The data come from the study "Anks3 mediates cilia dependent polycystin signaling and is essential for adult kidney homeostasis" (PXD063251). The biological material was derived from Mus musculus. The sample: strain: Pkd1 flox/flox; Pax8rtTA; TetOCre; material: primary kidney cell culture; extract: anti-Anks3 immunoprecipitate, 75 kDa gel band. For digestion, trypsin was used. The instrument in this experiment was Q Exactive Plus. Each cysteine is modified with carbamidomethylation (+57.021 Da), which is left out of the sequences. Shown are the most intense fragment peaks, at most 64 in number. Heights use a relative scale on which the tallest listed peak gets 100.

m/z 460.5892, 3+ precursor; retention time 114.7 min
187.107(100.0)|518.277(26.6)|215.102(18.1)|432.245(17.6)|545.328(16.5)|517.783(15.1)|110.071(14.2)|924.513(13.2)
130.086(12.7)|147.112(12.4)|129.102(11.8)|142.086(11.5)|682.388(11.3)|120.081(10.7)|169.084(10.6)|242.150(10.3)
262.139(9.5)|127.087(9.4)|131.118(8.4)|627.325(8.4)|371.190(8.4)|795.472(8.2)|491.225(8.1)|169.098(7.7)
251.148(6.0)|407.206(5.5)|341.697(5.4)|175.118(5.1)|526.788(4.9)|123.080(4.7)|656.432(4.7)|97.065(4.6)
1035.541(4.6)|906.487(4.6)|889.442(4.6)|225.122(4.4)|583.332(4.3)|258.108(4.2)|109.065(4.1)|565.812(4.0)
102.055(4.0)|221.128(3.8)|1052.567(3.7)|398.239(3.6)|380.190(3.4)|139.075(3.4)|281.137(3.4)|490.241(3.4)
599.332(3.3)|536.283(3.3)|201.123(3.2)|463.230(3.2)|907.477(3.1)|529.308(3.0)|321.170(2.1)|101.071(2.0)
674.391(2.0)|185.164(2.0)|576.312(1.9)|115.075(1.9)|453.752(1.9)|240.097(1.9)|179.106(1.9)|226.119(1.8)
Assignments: 147.11 y1 +K, 262.14 y2 +D, 432.25 y4 +GL, 545.33 y5 +I, 682.39 y6 +H, 341.70 y6++, 795.47 y7 +L, 398.24 y7++, 924.51 y8 +E, 1052.57 y9 +Q, 526.79 y9++, 583.33 y10++ +I, 215.10 b2 +DV, 129.10 y1-H2O, 130.09 y1-NH3, 907.48 y8-NH3, 453.75 y8-H2O++, 1035.54 y9-NH3, 517.78 y9-H2O++, 518.28 y9-NH3++, 187.11 a2, 240.10 int QE-H2O, 242.15 int IQ, 251.15 int LH, 258.11 int QE, 371.19 int IQE, 380.19 int ELH, 101.07 Imm-Q, 102.06 Imm-E, 110.07 Imm-H
Best match: DVIQELHIGLDK
Posterior probability: 0.99
Lower-ranked matches: none found
Modifications: none | Backbone bonds with an ion: 9 of 11 | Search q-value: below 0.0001 | Source protein: SH3 domain-binding protein 4 (Sh3bp4, Q921I6) | Position in protein: 911-922 | Species: Mus musculus | Measured neutral mass: 1378.746 Da | Order not shown by the fragments: D1-V2, G9-L10